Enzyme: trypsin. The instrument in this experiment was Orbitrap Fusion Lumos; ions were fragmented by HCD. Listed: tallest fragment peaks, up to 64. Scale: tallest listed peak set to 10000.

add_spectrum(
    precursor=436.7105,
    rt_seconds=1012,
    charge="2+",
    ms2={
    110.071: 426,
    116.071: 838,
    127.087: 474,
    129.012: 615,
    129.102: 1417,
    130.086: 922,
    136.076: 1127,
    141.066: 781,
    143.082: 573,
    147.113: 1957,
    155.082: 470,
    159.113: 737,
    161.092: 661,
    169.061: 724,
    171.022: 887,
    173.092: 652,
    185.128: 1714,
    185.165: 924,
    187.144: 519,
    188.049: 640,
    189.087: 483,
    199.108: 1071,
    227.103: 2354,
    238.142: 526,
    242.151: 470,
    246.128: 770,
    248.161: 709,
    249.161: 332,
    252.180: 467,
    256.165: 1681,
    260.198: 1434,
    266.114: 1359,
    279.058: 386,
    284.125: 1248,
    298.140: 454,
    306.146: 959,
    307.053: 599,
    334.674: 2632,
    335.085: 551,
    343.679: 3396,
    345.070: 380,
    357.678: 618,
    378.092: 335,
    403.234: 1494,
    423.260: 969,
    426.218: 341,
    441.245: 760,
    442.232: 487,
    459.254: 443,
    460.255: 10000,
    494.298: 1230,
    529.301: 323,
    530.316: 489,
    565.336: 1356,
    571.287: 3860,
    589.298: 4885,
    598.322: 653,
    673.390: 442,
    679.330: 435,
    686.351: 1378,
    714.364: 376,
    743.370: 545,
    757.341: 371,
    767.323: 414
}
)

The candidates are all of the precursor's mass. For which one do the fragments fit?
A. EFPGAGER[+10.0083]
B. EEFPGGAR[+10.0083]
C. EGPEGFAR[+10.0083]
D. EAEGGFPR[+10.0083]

Final answer: C, EGPEGFAR[+10.0083]. Ion matches (b and y): 3 for A, 3 for B, 9 for C and 2 for D.

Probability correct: 0.99
Identified fragments:
185.128	y1
256.165	y2
403.234	y3
460.255	y4
589.298	y5
686.351	y6
343.679	y6^2+
743.370	y7
284.125	b3
571.287	y5-18
334.674	y6-18^2+
169.061	b2-18
266.114	b3-18
127.087	int. GP-28
155.082	int. GP
199.108	int. PE-28
227.103	int. PE